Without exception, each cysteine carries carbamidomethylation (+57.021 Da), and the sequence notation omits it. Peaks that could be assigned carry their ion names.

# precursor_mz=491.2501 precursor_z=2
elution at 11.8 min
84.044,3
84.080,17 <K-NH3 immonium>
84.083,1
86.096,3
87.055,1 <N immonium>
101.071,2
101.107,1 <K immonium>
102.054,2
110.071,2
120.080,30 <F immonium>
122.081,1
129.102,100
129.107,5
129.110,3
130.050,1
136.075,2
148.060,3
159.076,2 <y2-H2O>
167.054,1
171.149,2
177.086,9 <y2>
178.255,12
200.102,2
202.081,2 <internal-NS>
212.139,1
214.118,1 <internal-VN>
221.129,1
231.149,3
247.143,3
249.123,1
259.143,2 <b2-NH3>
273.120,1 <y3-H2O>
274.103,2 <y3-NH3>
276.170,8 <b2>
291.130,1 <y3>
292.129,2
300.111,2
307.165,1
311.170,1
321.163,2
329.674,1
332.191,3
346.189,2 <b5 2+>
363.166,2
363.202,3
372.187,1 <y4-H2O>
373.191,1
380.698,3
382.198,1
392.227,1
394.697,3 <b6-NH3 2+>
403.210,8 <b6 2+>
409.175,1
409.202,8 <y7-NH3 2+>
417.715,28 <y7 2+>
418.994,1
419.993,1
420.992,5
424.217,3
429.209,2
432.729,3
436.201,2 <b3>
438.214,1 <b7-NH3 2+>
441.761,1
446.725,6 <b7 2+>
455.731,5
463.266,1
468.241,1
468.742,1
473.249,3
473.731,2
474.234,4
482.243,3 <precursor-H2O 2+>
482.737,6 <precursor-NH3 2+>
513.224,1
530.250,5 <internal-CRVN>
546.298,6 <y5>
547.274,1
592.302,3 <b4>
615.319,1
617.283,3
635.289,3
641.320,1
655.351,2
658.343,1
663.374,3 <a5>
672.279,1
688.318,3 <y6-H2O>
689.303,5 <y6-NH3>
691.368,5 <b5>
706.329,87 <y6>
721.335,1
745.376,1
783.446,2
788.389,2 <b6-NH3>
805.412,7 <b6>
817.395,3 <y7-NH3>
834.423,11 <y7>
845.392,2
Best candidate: FKCRVNSA
Match probability: 0.99
Modified residues: only the fixed ones
Elemental formula: C41H68N14O12S
Calculated mass: 980.4862 Da
Error: -0.5 ppm
Specificity: one end was not made by the enzyme
Residues the ladder does not order: none

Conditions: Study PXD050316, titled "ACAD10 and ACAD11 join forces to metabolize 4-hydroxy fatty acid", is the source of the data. Organism(s): Homo sapiens. Digested with Glu-C. Instrument = Orbitrap Fusion Lumos; fragmentation = HCD.